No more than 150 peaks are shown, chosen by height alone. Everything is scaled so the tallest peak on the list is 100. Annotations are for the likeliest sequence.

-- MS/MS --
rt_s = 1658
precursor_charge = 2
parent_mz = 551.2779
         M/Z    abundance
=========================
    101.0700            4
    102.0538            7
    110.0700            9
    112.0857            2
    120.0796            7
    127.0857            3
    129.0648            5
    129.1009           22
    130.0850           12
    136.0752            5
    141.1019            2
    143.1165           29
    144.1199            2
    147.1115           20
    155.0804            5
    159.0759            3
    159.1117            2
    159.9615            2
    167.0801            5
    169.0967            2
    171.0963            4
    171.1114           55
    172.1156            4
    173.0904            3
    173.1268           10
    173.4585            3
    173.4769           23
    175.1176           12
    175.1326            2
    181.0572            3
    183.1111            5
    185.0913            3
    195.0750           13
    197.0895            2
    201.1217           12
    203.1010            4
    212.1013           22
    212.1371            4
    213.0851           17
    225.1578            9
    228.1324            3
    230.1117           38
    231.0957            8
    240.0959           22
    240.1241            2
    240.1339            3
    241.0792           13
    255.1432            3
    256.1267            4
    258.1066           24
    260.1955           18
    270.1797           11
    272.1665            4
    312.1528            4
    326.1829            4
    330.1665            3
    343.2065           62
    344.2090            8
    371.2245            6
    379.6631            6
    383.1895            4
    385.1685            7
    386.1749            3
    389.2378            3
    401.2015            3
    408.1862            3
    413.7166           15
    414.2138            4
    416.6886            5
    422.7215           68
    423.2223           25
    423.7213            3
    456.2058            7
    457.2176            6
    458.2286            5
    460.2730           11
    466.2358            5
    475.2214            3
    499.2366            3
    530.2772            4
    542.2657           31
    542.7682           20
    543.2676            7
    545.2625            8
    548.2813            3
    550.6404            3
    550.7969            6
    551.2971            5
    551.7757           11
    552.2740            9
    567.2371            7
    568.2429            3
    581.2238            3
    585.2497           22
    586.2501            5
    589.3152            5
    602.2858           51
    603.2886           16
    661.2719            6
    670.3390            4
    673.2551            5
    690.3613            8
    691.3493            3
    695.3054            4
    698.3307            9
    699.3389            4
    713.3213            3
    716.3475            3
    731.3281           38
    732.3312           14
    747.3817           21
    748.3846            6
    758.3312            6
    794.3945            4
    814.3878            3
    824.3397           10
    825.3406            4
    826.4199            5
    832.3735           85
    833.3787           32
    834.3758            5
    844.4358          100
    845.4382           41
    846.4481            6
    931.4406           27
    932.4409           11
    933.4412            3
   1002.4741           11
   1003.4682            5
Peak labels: 844.4358 -> y8, 422.7215 -> y8 2+, 845.4382 -> y8 iso1, 230.1117 -> a2, 542.2657 -> prec-H2O 2+, 423.2223 -> y8 2+ iso1, 258.1066 -> b2, 240.0959 -> b2-H2O, 585.2497 -> PGTEAE internal, 129.1009 -> y1-H2O, 747.3817 -> y7, 542.7682 -> prec-H2O 2+ iso1, 147.1115 -> y1, 260.1955 -> y2, 413.7166 -> y8-H2O 2+, 241.0792 -> b2-NH3, 130.0850 -> y1-NH3, 460.2730 -> y4, 824.3397 -> b8-H2O, 690.3613 -> y6, 385.1685 -> EPGT internal, 102.0538 -> immonium E, 543.2676 -> prec-H2O 2+ iso2, 456.2058 -> PGTEA internal, 846.4481 -> y8 iso2, 371.2245 -> y3-H2O, 748.3846 -> y7 iso1, 826.4199 -> y8-H2O, 589.3152 -> y5, 586.2501 -> PGTEAE internal iso1, 256.1267 -> PGT internal, 825.3406 -> b8-H2O iso1, 101.0700 -> a1, 389.2378 -> y3, 423.7213 -> y8 2+ iso2, 386.1749 -> EPGT internal iso1
Peptide: QEPGTEAEIK (90%)
Mods: none | Monoisotopic mass: 1100.5350 Da | Share of listed intensity explained: 42% | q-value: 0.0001 | Neutral mass: 1100.541 Da

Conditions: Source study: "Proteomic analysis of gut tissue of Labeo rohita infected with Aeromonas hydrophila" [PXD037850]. organism=Labeo rohita. SDS lysis, FASP trypsin digestion, C18 tip cleanup; 1 ug peptides on Easy-nLC 1200 with Orbitrap Fusion, 120 min gradient, DDA, label-free quantification. Recorded for this sample: material: intestine tissue; treatment: vehicle (PBS injection); time: 48 hours post infection. Peptides were generated by digestion with trypsin. Instrument and fragmentation method: Orbitrap Fusion, HCD.